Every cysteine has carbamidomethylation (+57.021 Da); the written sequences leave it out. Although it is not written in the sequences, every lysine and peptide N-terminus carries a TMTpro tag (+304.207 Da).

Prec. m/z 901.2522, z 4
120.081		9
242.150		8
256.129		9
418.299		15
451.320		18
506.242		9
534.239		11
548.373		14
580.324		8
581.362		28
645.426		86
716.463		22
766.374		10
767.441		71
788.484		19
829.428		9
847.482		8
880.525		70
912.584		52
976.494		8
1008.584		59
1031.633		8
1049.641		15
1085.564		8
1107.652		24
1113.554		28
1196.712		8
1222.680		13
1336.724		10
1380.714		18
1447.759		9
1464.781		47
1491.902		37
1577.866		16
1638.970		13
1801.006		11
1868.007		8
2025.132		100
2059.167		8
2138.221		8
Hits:
1. LYWLQVDNQLPGTMFPVVFHPVAPPK (confident, 99%)
Modified residues: only the fixed ones
Formula: C161[13C]14H263N35[15N]4O40S
Theoretical neutral mass: 3600.9816 Da
Intensity explained: 84%
Cleavages seen: 19 of 25
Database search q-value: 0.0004
Organism: Rattus norvegicus
Precursor neutral mass: 3600.980 Da
Labelled peaks: imm(F) at 120.08, LQ internal at 242.15, PGT internal at 256.13, b1 at 418.30, y1 at 451.32, PGTMF internal at 534.24, y2 at 548.37, PVVFH internal at 580.32, b2 at 581.36, y3 at 645.43, y4 at 716.46, b3 at 767.44, b4 at 880.53, y6 at 912.58, b5 at 1008.58, y7 at 1049.64, b6 at 1107.65, y8 at 1196.71, b7 at 1222.68, b8 at 1336.72, b9-NH3 at 1447.76, b9 at 1464.78, y11 at 1491.90, b10 at 1577.87, y12 at 1638.97, y16 at 2025.13, y17 at 2138.22

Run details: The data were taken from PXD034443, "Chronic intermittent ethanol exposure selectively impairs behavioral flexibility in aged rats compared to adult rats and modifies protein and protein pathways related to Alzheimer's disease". The origin of the sample is Rattus norvegicus. The digestion used trypsin. For these measurements the instrument was Q Exactive HF.